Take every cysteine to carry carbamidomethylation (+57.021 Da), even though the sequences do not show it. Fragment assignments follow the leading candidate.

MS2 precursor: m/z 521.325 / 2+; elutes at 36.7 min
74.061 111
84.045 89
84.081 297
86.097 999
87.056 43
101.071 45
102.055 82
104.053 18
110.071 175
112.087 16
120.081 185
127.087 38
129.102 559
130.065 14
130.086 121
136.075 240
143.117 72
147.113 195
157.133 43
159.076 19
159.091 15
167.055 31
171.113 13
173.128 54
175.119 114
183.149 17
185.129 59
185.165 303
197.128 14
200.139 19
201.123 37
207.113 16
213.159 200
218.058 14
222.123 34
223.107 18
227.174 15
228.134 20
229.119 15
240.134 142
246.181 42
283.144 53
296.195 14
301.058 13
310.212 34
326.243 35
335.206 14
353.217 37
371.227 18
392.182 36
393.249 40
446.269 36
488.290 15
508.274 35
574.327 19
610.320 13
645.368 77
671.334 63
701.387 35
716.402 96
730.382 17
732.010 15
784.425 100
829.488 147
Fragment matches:
175.119  y1
446.269  y4
574.327  y5
645.368  y6
716.402  y7
829.488  y8
213.159  b2
326.243  b3
185.165  a2
84.045  imm Q-17
86.097  imm L/I
101.071  imm Q
112.087  imm R-17
Leading candidate: IVLAAQAISR
How sure: confident, 99%
Modified residues: none
Formula: C46H84N14O13
Bond coverage: 6 of 9
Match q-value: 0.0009
Source protein: Translation initiation factor eIF2B subunit delta (EIF2B4, Q9UI10)
Taxon: Homo sapiens

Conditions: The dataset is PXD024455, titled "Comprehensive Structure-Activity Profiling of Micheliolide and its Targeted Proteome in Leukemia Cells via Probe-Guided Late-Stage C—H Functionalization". Organism: Homo sapiens. Sample conditions: strain: M9-ENL1; material: cell lysate; extract: neutravidin pull-down with biotinylated micheliolide probe. The proteins underwent trypsin digestion. Run on Q Exactive Plus, fragmented with HCD.